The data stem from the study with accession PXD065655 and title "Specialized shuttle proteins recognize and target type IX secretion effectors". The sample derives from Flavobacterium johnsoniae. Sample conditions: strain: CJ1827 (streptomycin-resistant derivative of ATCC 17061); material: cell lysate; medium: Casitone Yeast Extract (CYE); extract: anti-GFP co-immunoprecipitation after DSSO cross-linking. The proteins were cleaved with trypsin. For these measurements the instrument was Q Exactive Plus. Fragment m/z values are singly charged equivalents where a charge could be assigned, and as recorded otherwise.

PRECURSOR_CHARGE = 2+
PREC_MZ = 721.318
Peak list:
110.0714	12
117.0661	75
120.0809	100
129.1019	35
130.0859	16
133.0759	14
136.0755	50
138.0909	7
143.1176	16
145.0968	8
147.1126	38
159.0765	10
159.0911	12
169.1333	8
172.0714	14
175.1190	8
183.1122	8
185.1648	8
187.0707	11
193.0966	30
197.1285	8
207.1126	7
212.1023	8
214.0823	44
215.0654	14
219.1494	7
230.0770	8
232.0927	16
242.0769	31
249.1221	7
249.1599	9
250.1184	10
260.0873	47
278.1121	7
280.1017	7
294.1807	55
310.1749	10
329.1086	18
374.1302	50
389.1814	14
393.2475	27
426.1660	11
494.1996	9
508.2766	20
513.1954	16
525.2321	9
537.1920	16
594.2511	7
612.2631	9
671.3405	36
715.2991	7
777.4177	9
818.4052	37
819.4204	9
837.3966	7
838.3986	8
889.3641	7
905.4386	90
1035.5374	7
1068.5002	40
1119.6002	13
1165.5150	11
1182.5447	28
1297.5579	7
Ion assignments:
Imm-F: 120.0809
y7: 905.4386
a1: 117.0661
y2: 294.1807
b3: 374.1302
Imm-Y: 136.0755
b2: 260.0873
y8: 1068.5002
y1: 147.1126
y6: 818.4052
y5: 671.3405
y1-18: 129.1019
b2-18: 242.0769
y9: 1182.5447
y3: 393.2475
y4: 508.2766
b4: 537.1920
y1-17: 130.0859
a2: 232.0927
internal-SFYD: 513.1954
internal-FYD: 426.1660
y9-17: 1165.5150
internal-NY-28: 250.1184
internal-FYDV: 525.2321
internal-DN: 230.0770
internal-NY: 278.1121
Leading candidate: (cam)-SDNYSFYDVFK
Confidence: 60%
Runners-up: SD(cam)NYSFYDVFK (confidence 10%)
These differ only in where the modification sits.
Observed mass: 1440.621 Da